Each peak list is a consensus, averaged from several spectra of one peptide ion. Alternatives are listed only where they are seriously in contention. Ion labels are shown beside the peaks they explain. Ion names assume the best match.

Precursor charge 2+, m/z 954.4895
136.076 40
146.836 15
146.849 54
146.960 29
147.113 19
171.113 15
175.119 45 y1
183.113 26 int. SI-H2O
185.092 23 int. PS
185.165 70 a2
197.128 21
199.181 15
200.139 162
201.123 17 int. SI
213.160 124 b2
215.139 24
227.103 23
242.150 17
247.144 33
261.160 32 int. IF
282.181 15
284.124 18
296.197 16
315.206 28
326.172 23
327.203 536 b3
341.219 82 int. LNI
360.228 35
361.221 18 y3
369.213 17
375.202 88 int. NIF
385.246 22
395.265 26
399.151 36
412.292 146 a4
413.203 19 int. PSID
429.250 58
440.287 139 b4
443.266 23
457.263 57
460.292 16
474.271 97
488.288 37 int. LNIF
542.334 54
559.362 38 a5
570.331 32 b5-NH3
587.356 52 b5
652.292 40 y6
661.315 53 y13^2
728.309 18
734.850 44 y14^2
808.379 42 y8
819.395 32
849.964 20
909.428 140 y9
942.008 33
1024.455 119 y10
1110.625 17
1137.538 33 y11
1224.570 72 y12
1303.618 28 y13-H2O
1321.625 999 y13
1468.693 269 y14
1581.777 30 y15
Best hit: VLNIFPSIDTGVC(mmts)AASVR (prob. 99%)
Mods: methylthio (MMTS) blocking on C13; Chemical formula: C83H138N22O25S2; Cleavages seen: 12 of 17; Order not fixed by the main ion series: V1-L2, G11-V12, C13-A15, S16-V17

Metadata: Sample: Escherichia coli. Peptide fragmentation: HCD.